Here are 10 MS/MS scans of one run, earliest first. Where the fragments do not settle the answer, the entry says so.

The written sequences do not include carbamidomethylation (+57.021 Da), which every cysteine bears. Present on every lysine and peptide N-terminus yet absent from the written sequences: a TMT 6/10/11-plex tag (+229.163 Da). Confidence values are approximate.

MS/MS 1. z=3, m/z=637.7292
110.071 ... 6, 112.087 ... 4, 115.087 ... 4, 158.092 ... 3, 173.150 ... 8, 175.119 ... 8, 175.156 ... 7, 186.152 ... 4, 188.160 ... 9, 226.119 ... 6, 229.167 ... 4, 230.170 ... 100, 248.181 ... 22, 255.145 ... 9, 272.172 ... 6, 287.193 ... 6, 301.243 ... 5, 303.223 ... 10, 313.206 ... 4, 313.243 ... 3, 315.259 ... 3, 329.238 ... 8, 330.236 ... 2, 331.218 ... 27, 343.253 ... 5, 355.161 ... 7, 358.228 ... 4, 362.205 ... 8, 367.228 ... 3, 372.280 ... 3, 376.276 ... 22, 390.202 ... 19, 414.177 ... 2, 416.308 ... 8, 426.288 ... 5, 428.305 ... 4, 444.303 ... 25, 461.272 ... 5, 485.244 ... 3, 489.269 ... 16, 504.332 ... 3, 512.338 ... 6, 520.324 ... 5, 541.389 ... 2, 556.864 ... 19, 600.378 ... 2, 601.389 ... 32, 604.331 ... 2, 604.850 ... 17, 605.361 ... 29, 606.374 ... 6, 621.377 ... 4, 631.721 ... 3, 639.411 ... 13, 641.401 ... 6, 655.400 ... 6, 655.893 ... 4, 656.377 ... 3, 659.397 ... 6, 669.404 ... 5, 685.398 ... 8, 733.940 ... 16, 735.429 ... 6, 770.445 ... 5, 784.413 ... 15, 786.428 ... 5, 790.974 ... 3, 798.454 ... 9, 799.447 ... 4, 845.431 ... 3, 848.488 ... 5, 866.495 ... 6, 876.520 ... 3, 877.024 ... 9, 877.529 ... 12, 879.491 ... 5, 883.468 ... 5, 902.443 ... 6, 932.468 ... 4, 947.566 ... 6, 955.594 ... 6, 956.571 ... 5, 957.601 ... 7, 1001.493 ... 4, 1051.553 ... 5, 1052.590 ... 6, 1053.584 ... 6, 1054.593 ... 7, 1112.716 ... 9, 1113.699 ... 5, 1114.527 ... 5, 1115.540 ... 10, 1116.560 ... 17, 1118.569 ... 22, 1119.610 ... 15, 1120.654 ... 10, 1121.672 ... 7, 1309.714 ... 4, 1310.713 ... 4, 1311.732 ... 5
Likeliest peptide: TLPQEPGKPQK selected as M+1 [0.99]
Elemental formula: C78[13C]12H151N18[15N]3O23
Explained intensity: 37%
From protein: Microtubule-associated protein 1A (MAP1A, P78559)
Organism: Homo sapiens
Identified fragments:
230.170 → cleaved tag
303.223 → a_1
331.218 → b_1
355.161 → internal PQE
376.276 → y_1
416.308 → a_2
426.288 → b_2-H2O
444.303 → b_2
504.332 → y_2
512.338 → internal PGK
556.864 → y_6++
601.389 → y_3
621.377 → y_7++
631.721 → precursor-NH3+++
655.400 → b_8++
669.404 → b_4
733.940 → y_9++
798.454 → b_5
866.495 → internal PQEPGK
1112.716 → y_6

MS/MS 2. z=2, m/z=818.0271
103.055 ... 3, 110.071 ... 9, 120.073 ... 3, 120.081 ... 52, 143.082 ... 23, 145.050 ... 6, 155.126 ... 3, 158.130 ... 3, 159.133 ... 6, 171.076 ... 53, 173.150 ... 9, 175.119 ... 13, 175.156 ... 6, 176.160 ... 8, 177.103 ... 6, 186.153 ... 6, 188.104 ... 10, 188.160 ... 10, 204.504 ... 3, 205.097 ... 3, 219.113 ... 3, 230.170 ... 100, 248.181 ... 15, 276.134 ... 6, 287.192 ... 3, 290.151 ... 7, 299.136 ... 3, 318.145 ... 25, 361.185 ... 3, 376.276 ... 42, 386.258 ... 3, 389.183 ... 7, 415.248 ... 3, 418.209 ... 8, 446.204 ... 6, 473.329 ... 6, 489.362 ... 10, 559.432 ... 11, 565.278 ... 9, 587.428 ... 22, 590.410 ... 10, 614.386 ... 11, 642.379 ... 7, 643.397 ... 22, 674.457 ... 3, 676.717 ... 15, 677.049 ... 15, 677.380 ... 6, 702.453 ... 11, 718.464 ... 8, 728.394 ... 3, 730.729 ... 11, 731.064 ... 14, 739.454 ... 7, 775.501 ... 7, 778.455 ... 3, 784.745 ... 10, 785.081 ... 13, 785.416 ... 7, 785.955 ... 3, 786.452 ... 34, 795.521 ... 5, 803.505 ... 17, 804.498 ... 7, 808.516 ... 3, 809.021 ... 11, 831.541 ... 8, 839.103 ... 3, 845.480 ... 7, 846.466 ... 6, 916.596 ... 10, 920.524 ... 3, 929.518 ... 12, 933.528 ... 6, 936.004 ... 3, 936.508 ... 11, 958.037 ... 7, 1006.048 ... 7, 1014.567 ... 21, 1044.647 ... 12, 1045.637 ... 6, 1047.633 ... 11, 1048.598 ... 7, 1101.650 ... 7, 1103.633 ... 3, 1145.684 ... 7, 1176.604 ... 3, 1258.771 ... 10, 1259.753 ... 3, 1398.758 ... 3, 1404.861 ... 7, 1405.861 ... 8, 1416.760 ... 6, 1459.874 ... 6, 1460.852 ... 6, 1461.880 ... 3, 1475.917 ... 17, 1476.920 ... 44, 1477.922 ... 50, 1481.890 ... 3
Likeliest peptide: KSEIQTLK selected as M+1 [0.99]
Elemental formula: C65[13C]12H135N14[15N]3O20
Explained intensity: 27%
From protein: E3 ubiquitin/ISG15 ligase TRIM25 (TRIM25, Q14258)
Organism: Homo sapiens
Identified fragments:
230.170 → cleaved tag
376.276 → y_1
489.362 → y_2
559.432 → a_1
587.428 → b_1
590.410 → y_3
674.457 → b_2
718.464 → y_4
775.501 → a_3
803.505 → b_3
808.516 → precursor-H2O++
809.021 → precursor-NH3++
831.541 → y_5
916.596 → b_4
1044.647 → b_5
1047.633 → y_7
1145.684 → b_6
1258.771 → b_7

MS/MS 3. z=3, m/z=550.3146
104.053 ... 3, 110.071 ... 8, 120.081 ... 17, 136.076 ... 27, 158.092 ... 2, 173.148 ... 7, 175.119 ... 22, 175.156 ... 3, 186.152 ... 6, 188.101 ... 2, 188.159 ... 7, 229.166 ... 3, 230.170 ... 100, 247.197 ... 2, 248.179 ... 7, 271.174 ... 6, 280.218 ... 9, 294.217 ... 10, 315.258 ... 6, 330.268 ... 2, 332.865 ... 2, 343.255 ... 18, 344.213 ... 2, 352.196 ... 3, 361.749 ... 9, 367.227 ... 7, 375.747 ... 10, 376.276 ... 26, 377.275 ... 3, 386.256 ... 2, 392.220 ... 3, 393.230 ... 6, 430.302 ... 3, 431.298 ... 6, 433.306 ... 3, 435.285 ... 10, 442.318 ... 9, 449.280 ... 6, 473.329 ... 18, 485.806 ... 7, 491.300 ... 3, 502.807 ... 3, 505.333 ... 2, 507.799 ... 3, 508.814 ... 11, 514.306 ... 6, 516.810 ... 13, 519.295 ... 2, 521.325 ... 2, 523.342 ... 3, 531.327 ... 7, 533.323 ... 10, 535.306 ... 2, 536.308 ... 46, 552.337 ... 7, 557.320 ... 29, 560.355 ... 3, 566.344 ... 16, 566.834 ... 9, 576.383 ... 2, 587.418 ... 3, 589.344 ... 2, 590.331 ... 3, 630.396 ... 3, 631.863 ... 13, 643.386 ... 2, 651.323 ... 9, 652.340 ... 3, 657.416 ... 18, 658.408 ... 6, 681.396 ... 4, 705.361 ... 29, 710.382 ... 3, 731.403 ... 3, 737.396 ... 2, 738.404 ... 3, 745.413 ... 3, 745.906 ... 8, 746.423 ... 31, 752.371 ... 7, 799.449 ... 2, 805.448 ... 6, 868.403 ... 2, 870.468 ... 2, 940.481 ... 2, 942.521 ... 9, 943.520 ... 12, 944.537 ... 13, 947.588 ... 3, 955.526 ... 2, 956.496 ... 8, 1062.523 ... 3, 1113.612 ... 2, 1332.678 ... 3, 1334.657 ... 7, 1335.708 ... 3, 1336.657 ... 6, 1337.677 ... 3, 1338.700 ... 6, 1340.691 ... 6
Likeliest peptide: KYFTN(deam)CK [0.99]
Elemental formula: C67[13C]12H124N13[15N]3O19S
Precursor error: -2.6 ppm
Explained intensity: 36%
From protein: Transforming growth factor-beta-induced protein ig-h3 (TGFBI, Q15582)
Organism: Homo sapiens
Identified fragments:
120.081 → immonium F
136.076 → immonium Y
230.170 → cleaved tag
294.217 → b_1++
375.747 → b_2++
376.276 → y_1
449.280 → b_3++
491.300 → b_4-NH3++
536.308 → y_2
557.320 → b_5++
587.418 → b_1
651.323 → y_3
752.371 → y_4
1062.523 → y_6
1113.612 → b_5

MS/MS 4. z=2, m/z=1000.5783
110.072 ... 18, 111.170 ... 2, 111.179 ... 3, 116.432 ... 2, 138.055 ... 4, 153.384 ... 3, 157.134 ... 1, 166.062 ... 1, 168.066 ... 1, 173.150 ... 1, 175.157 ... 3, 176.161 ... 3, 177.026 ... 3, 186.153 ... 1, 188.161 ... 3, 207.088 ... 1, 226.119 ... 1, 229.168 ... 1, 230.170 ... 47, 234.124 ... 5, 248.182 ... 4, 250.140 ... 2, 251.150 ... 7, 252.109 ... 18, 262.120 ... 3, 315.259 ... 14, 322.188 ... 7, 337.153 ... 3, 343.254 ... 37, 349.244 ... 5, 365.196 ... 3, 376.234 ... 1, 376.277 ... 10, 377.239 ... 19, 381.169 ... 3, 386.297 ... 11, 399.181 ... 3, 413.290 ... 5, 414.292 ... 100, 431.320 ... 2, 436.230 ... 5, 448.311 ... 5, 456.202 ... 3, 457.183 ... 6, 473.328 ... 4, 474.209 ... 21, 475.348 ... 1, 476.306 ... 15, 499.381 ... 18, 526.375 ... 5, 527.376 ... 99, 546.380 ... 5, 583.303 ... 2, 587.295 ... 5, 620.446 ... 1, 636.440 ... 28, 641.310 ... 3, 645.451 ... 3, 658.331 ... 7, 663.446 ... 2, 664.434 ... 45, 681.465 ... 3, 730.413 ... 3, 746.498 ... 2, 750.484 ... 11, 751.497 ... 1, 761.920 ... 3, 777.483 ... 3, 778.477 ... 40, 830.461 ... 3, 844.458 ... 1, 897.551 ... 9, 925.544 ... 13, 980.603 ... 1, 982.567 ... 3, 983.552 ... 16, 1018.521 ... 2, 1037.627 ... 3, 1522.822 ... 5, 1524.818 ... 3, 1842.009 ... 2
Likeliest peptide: FVPQEMGPHTVAVK selected as M+2 [0.90]
Elemental formula: C86[13C]8H150N20[15N]2O23S
Explained intensity: 19%
From protein: Filamin-C (FLNC, Q14315)
Organism: Homo sapiens
Identified fragments:
110.072 → immonium H
230.170 → cleaved tag
349.244 → a_1
376.277 → y_1
377.239 → b_1
448.311 → a_2
475.348 → y_2
476.306 → b_2
546.380 → y_3
645.451 → y_4
746.498 → y_5
761.920 → y_12++
830.461 → b_5
980.603 → y_7
1018.521 → b_7
1037.627 → y_8
1522.822 → y_12

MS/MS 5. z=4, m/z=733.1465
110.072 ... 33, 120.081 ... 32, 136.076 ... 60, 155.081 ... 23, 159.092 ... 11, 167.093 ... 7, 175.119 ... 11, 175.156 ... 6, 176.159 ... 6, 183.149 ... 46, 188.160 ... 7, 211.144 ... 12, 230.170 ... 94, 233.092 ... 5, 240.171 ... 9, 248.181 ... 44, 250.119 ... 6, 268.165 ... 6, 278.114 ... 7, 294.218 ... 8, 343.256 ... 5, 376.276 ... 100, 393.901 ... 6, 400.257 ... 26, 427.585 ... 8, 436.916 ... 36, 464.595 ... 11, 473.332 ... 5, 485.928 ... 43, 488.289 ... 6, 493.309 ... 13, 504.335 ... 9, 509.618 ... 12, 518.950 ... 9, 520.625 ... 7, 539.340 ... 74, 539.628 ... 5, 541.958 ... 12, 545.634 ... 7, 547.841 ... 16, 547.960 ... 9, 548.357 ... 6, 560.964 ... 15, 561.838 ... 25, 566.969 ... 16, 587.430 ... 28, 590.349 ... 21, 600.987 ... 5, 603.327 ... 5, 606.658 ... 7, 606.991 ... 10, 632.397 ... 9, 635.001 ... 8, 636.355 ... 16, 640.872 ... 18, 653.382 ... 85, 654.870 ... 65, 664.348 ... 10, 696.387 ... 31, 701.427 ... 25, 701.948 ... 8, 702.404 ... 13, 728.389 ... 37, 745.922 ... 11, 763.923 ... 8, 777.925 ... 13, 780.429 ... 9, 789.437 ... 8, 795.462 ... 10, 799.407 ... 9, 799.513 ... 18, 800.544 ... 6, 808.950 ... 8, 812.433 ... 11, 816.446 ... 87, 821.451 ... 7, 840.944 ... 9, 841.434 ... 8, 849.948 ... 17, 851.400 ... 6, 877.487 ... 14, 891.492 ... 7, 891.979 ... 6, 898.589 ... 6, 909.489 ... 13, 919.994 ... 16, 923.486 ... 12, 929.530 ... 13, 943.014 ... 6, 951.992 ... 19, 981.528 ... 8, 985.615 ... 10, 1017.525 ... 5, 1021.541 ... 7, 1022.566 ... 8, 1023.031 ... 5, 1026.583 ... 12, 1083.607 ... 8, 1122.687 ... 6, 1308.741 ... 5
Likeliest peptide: KPDVSHGEM(ox)VSGFGPIYNYK selected as M+1 [0.99]
Elemental formula: C125[13C]12H209N28[15N]3O37S
Explained intensity: 68%
From protein: C4b-binding protein alpha chain (C4BPA, P04003)
Organism: Homo sapiens
Identified fragments:
110.072 → immonium H
120.081 → immonium F
136.076 → immonium Y
155.081 → internal GP
183.149 → internal PI-CO
211.144 → internal PI
230.170 → cleaved tag
250.119 → internal YN-CO
268.165 → internal GPI
278.114 → internal YN
294.218 → b_1++
376.276 → y_1
393.901 → b_7+++
400.257 → b_3++
436.916 → b_8+++
485.928 → b_9+++
493.309 → b_5++
518.950 → b_10+++
539.340 → y_2
547.960 → b_11+++
561.838 → b_6++
566.969 → b_12+++
587.430 → b_1
590.349 → b_7++
635.001 → b_14+++
636.355 → y_3-NH3
653.382 → y_3
654.870 → b_8++
728.389 → b_9++
777.925 → b_10++
799.513 → b_3
812.433 → b_11-H2O++
816.446 → y_4
840.944 → b_12-H2O++
841.434 → b_12-NH3++
849.948 → b_12++
923.486 → b_13++
929.530 → y_5
951.992 → b_14++
985.615 → b_5
1026.583 → y_6
1083.607 → y_7
1308.741 → b_8

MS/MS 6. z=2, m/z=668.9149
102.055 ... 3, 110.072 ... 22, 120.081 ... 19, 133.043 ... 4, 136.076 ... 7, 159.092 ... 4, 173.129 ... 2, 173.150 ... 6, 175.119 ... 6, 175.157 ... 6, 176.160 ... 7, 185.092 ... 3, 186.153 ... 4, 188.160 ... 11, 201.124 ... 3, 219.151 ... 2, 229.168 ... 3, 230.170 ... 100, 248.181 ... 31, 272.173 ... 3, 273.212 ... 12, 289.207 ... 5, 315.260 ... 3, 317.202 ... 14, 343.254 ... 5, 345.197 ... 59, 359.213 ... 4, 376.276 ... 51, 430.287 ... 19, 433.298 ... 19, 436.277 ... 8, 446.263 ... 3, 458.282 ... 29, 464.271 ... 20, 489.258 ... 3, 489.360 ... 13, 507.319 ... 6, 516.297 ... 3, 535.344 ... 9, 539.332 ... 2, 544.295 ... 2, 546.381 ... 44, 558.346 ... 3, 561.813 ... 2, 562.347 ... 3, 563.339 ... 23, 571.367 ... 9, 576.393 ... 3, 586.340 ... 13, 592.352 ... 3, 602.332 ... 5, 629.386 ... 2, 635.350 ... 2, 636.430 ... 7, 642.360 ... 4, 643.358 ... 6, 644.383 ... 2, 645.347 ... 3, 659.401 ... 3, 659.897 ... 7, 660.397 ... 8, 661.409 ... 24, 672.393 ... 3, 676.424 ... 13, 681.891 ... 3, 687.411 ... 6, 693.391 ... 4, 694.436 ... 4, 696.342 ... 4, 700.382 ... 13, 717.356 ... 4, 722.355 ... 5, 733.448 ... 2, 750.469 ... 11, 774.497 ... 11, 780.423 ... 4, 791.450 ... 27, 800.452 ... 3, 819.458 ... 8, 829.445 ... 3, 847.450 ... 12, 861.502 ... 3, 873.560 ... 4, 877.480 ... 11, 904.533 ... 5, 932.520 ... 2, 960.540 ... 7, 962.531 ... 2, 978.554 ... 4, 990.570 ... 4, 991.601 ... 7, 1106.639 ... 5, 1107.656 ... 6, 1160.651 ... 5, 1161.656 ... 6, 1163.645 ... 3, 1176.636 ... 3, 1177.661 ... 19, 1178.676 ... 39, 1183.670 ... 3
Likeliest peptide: SFVLN(deam)LGK [0.99]
Elemental formula: C57[13C]8H107N11[15N]2O16
Precursor error: -1.1 ppm
Explained intensity: 41%
From protein: Galectin-1 (LGALS1, P09382)
Organism: Homo sapiens
Identified fragments:
120.081 → immonium F
230.170 → cleaved tag
289.207 → a_1
317.202 → b_1
376.276 → y_1
433.298 → y_2
436.277 → a_2
446.263 → b_2-H2O
464.271 → b_2
535.344 → a_3
546.381 → y_3
563.339 → b_3
644.383 → y_4-NH3
660.397 → precursor-NH3++
661.409 → y_4
676.424 → b_4
774.497 → y_5
791.450 → b_5
873.560 → y_6
904.533 → b_6

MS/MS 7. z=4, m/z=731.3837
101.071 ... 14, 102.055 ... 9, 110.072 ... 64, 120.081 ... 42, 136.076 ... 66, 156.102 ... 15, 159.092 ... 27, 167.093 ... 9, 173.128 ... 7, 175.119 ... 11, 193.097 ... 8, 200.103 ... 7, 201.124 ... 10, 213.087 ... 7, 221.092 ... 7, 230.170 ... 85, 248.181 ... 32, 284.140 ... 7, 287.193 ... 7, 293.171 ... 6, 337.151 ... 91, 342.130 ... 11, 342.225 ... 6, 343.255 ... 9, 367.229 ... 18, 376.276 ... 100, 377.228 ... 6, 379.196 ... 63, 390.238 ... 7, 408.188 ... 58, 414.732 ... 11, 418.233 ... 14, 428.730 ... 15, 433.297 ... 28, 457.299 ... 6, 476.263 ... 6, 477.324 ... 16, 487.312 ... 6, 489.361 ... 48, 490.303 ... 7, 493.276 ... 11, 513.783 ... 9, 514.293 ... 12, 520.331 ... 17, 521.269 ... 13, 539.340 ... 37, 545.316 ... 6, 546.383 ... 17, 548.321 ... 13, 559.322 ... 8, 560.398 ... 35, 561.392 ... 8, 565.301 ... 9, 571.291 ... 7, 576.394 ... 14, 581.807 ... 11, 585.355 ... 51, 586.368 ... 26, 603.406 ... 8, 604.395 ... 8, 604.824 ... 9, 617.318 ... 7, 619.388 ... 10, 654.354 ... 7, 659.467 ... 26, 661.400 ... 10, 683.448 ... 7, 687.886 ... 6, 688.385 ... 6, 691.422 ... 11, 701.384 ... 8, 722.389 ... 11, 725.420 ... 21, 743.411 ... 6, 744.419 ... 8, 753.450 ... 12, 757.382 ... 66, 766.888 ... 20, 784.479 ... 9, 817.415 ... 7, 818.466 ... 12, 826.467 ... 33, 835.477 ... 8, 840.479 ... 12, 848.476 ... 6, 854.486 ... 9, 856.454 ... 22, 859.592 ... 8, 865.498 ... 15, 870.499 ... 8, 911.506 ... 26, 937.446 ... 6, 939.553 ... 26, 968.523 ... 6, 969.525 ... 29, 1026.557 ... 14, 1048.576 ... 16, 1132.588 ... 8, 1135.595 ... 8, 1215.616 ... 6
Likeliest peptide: HFAGDVLGYVTPWNSHGYDVTK selected as M+1 [0.99]
Elemental formula: C130[13C]8H199N31[15N]2O37
Explained intensity: 43%
From protein: Chitinase domain-containing protein 1 (CHID1, Q9BWS9)
Organism: Homo sapiens
Identified fragments:
110.072 → immonium H
120.081 → immonium F
136.076 → immonium Y
159.092 → immonium W
230.170 → cleaved tag
293.171 → b_3++
367.229 → b_1
376.276 → y_1
379.196 → b_5++
428.730 → b_6++
476.263 → b_7-H2O++
477.324 → y_2
513.783 → b_8++
514.293 → b_2
576.394 → y_3
691.422 → y_4
722.389 → y_17+++
757.382 → b_5
766.888 → y_11++
817.415 → y_12++
854.486 → y_5
856.454 → b_6
911.506 → y_6
969.525 → b_7
1026.557 → b_8
1048.576 → y_7
1135.595 → y_8

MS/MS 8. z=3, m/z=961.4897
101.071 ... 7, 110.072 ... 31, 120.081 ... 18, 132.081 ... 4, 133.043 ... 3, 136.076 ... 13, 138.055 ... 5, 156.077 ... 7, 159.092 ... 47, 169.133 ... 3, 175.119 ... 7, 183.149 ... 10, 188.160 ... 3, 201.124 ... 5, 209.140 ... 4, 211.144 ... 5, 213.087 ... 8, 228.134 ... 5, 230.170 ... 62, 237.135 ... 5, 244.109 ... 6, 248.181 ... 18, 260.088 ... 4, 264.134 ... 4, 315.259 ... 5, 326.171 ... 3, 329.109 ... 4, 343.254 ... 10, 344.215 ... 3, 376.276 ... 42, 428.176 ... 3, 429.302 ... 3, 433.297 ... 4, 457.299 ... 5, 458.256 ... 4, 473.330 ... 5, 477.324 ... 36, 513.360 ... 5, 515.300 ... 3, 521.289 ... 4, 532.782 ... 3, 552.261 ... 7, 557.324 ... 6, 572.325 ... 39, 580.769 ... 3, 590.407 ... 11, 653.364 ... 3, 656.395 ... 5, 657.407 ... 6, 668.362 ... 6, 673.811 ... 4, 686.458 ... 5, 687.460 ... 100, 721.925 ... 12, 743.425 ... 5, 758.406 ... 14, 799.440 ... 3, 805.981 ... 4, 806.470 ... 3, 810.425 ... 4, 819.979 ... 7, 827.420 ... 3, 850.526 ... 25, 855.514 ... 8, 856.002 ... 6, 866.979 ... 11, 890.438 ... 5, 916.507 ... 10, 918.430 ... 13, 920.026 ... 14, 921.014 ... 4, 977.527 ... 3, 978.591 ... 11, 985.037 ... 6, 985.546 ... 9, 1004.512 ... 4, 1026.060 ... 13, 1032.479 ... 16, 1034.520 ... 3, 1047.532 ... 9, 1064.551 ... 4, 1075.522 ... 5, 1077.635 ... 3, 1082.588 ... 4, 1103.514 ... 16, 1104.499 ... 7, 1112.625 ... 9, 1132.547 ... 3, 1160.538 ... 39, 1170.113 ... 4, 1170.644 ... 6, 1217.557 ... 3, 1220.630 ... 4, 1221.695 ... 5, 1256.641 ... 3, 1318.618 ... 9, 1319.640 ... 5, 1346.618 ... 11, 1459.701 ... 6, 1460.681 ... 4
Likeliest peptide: GGLDWCNAGWLSDGSVQYPITK [0.99]
Elemental formula: C124[13C]8H198N30[15N]2O38S
Precursor error: -0.1 ppm
Explained intensity: 58%
From protein: Hyaluronan and proteoglycan link protein 1 (HAPLN1, P10915)
Organism: Homo sapiens
Identified fragments:
101.071 → immonium Q
133.043 → immonium C(cam)
136.076 → immonium Y
159.092 → immonium W
183.149 → internal PI-CO
201.124 → internal LS
211.144 → internal PI
228.134 → internal VQ
230.170 → cleaved tag
244.109 → internal GW
260.088 → internal SDG
344.215 → b_2
376.276 → y_1
429.302 → a_3
457.299 → b_3
477.324 → y_2
572.325 → b_4
590.407 → y_3
687.460 → y_4
758.406 → b_5
850.526 → y_5
890.438 → a_6
918.430 → b_6
978.591 → y_6
1032.479 → b_7
1075.522 → a_8
1103.514 → b_8
1132.547 → a_9
1160.538 → b_9
1221.695 → y_9
1318.618 → a_10
1346.618 → b_10
1459.701 → b_11

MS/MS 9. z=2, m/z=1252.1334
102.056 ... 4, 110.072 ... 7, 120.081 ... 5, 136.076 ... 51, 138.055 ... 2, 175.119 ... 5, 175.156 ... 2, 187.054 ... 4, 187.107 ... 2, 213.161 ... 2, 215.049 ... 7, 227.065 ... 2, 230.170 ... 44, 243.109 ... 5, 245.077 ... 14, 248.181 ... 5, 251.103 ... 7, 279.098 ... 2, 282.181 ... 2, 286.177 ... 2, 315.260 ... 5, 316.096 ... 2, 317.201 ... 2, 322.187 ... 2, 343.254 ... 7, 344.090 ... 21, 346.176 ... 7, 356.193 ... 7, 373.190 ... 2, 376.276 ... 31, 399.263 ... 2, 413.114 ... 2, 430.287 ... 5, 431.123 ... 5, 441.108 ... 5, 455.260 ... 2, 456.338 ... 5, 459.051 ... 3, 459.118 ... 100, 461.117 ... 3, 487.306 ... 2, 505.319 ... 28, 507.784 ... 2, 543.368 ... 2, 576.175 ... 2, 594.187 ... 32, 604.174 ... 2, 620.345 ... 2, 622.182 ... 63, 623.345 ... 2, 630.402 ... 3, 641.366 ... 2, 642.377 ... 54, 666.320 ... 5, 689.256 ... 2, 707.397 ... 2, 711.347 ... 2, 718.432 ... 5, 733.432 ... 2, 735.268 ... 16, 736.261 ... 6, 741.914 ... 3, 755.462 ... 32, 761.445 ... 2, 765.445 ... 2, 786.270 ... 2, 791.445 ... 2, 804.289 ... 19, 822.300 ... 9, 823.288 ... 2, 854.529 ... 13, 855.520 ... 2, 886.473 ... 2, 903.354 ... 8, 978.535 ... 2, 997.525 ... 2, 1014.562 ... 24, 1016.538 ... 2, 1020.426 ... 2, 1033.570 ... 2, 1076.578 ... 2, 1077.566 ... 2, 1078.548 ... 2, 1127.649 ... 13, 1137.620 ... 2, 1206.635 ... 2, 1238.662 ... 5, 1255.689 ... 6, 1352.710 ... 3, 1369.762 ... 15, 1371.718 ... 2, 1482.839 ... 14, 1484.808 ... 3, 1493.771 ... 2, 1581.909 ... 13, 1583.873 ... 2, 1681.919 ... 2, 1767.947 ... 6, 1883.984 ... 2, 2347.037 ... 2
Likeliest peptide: unassigned

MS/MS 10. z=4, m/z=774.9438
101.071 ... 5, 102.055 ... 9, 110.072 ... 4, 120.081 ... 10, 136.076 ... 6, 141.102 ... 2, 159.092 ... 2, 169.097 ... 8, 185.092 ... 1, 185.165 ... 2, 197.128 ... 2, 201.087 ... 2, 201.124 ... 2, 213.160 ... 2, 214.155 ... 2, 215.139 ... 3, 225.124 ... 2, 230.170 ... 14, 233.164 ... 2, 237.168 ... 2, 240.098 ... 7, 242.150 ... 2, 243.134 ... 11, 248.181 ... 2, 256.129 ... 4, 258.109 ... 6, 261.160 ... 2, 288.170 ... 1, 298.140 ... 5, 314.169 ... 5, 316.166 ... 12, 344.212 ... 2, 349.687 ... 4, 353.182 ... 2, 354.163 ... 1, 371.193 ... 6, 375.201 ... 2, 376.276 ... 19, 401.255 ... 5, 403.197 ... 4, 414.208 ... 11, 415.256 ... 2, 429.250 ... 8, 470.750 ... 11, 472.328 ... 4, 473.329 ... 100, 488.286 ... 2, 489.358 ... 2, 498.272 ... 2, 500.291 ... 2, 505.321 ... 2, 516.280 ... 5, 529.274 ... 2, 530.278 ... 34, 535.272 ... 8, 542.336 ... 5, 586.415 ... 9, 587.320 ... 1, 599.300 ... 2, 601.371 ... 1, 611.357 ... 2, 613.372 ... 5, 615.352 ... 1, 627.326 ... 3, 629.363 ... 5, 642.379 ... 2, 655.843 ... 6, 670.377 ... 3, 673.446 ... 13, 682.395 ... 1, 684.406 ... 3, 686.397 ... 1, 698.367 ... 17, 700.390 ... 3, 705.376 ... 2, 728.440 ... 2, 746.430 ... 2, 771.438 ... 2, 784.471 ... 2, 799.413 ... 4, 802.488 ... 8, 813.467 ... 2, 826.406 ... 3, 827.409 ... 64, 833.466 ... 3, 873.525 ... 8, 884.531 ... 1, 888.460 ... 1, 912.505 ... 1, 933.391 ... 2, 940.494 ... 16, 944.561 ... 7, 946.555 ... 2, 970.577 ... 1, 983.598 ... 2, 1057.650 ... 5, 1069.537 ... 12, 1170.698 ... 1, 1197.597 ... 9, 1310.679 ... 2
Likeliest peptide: NADPAELEQIVLSPAFILAAESLPK selected as M+2 [0.99]
Elemental formula: C136[13C]8H234N30[15N]2O42
Explained intensity: 78%
From protein: Collagen alpha-3(VI) chain (COL6A3, P12111)
Organism: Homo sapiens
Identified fragments:
101.071 → immonium Q
102.055 → immonium E
120.081 → immonium F
141.102 → internal PA-CO
169.097 → internal PA
185.092 → internal SP
185.165 → internal IV-CO
201.087 → internal AE
201.124 → internal LS
213.160 → internal IV
214.155 → internal QI-CO
215.139 → internal EL-CO
225.124 → internal EL-H2O
230.170 → cleaved tag
233.164 → internal FI-CO
237.168 → y_2++
240.098 → internal EQ-H2O
242.150 → internal QI
243.134 → internal EL
256.129 → internal SPA
258.109 → internal EQ
261.160 → internal FI
298.140 → internal PAE
314.169 → internal AEL
316.166 → internal PAF
344.212 → b_1
353.182 → internal LEQ-H2O
371.193 → internal LEQ
376.276 → y_1
403.197 → internal SPAF
429.250 → internal PAFI
473.329 → y_2
530.278 → b_3
542.336 → internal PAFIL
586.415 → y_3
613.372 → internal PAFILA
627.326 → b_4
670.377 → a_5
673.446 → y_4
698.367 → b_5
784.471 → y_5-H2O
799.413 → a_6
802.488 → y_5
827.409 → b_6
873.525 → y_6
884.531 → y_15-NH3++
912.505 → a_7
940.494 → b_7
944.561 → y_7
1057.650 → y_8
1069.537 → b_8
1197.597 → b_9
1310.679 → b_10

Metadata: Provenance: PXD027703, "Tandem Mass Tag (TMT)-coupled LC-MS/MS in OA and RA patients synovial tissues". Sample: Homo sapiens. Experimental condition: run type: fraction series; material: synovial tissue; mixed groups: rheumatoid arthritis pools and osteoarthritis pools; extract: high pH reversed-phase peptide fraction. Cleavage enzyme: trypsin. Acquired on Q Exactive with HCD.